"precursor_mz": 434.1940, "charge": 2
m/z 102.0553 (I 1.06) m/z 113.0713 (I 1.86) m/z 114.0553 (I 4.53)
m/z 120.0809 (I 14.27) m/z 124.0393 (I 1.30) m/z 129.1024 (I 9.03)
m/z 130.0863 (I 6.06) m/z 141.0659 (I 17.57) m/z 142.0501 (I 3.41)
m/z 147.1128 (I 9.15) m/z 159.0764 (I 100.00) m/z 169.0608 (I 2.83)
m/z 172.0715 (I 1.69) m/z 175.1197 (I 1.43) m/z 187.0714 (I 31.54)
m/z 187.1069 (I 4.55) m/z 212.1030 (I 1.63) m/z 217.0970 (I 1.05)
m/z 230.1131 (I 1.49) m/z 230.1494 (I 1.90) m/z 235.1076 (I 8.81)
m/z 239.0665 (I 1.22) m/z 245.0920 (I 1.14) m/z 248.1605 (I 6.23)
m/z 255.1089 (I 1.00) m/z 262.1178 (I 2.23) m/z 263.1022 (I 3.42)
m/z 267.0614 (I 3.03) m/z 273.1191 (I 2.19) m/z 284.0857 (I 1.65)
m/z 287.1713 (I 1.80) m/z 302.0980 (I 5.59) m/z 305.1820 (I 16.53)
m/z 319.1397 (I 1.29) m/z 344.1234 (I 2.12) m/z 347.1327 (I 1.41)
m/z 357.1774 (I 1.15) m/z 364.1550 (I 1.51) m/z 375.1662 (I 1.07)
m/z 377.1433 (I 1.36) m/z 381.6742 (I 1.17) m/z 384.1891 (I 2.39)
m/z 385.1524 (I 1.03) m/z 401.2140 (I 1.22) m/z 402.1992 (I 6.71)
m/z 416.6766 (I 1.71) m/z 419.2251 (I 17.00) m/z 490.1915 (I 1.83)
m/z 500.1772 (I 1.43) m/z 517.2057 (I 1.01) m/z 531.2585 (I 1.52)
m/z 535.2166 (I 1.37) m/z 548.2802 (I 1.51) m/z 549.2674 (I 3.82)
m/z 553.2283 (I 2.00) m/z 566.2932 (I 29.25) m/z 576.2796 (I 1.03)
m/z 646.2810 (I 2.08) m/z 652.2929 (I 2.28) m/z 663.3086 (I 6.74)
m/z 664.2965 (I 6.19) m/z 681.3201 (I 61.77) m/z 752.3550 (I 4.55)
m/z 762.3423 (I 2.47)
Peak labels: y_1 = 147.1128; y_2 = 248.1605; y_3 = 305.1820; y_4 = 419.2251; y_5 = 566.2932; y_6 = 681.3201; y_7 = 752.3550; b_2 = 187.0714; b_3 = 302.0980; y_1-H2O = 129.1024; y_1-NH3 = 130.0863; y_2-H2O = 230.1494; y_3-H2O = 287.1713; y_4-H2O = 401.2140; y_4-NH3 = 402.1992; y_5-H2O = 548.2802; y_5-NH3 = 549.2674; y_6-H2O = 663.3086; y_6-NH3 = 664.2965; b_2-H2O = 169.0608; b_3-H2O = 284.0857; a_2 = 159.0764; internal NG = 172.0715; internal DF-CO = 235.1076; internal NGT-H2O = 255.1089; internal FN = 262.1178; internal DF = 263.1022; internal NGT = 273.1191; internal FNG = 319.1397; internal DFN = 377.1433; F immonium = 120.0809
First choice: DADFNGTK - 0.99
Source protein: Myosin-11 (MYH11, P35749)
Observed mass: 866.373 Da

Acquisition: Biological source: Homo sapiens. The sample: fraction: 02. The protein sample was treated with trypsin for digestion. MS/MS fragmentation: HCD.